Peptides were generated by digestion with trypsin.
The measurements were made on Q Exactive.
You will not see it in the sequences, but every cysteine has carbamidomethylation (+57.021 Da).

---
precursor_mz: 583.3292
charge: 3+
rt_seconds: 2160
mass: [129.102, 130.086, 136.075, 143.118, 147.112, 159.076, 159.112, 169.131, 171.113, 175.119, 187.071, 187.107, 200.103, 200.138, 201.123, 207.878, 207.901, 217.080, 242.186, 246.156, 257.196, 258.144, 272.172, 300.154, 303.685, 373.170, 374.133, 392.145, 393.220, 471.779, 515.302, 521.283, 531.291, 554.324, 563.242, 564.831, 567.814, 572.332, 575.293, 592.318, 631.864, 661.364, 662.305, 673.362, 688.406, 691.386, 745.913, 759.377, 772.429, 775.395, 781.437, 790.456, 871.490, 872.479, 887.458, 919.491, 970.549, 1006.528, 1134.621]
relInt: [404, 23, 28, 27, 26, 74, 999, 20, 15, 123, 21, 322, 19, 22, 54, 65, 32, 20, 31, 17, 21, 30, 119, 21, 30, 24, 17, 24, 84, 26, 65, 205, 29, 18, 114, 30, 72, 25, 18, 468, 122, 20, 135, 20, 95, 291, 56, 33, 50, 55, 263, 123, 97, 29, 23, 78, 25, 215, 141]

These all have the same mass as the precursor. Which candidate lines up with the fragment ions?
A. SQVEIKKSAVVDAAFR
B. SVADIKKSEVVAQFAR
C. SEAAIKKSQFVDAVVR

(B)
The number of matched b and y ions is 2 for A, 18 for B and 2 for C.

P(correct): 99%
Marked peaks: 159.112 = a2 | 592.318 = y5 | 187.107 = b2 | 691.386 = y6 | 781.437 = y14^2 | 1006.528 = y9 | 521.283 = y4 | 1134.621 = y10 | 175.119 = y1 | 790.456 = y7 | 631.864 = y11^2 | 688.406 = y12^2 | 393.220 = y3 | 919.491 = y8 | 159.076 = int(AD-CO) | 567.814 = y10^2 | 745.913 = y13^2 | 772.429 = y14-H2O^2 | 242.186 = int(IK) | 258.144 = b3 | 143.118 = int(VA-CO) | 373.170 = b4 | 187.071 = int(AD) | 257.196 = int(KK) | 300.154 = int(ADI) | 217.080 = int(SE) | 200.103 = int(AQ) | 575.293 = y5-NH3 | 246.156 = y2 | 171.113 = int(VA)